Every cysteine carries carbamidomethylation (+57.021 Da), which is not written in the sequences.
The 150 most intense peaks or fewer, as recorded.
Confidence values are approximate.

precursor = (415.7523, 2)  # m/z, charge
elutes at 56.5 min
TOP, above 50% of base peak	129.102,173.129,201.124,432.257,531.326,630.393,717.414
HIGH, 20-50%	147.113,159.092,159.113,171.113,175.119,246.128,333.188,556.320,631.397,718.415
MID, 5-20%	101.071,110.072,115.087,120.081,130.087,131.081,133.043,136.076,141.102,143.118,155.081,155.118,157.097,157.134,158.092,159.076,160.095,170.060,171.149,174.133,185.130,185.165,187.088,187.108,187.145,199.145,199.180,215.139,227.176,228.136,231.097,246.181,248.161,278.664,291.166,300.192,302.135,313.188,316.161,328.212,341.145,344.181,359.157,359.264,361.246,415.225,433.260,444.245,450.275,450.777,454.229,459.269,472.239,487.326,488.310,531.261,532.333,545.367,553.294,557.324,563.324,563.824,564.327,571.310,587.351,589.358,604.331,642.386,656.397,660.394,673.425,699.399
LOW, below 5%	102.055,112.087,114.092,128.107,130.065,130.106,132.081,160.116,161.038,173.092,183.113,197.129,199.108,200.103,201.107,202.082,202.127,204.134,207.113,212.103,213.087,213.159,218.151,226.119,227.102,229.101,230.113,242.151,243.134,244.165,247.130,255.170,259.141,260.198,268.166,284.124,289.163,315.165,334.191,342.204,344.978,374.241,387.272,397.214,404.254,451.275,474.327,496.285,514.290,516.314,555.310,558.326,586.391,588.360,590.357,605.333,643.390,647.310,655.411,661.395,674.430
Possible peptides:
* LGATELVK [0.99]
PTMs: none | Elemental formula: C37H67N9O12 | Theoretical neutral mass: 829.4909 Da | Mass error: -1.0 ppm | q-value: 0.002 | Observed mass: 829.490 Da | Specificity: one end was not made by the enzyme | Residues whose order the peaks leave open: none
Fragment matches: 147.113 [y(1) +K], 246.181 [y(2) +V], 359.264 [y(3) +L], 488.310 [y(4) +E], 589.358 [y(5) +T], 660.394 [y(6) +A], 717.414 [y(7) +G], 171.113 [b(2) +LG], 242.151 [b(3) +A], 472.239 [b(5) +TE], 129.102 [y(1)-H2O], 130.087 [y(1)-NH3], 642.386 [y(6)-H2O], 699.399 [y(7)-H2O], 454.229 [b(5)-H2O], 143.118 [a(2)], 444.245 [a(5)], 102.055 [imm(E)], 130.106 [y(1)-H2O+i], 590.357 [y(5)+i], 643.390 [y(6)-H2O+i], 661.395 [y(6)+i], 718.415 [y(7)+i]

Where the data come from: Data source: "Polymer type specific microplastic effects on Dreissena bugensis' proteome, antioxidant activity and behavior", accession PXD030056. The sample was obtained from Dreissena rostriformis bugensis. Sample details: material: digestive gland. Proteins were cut into peptides with trypsin. Recorded on Q Exactive HF-X.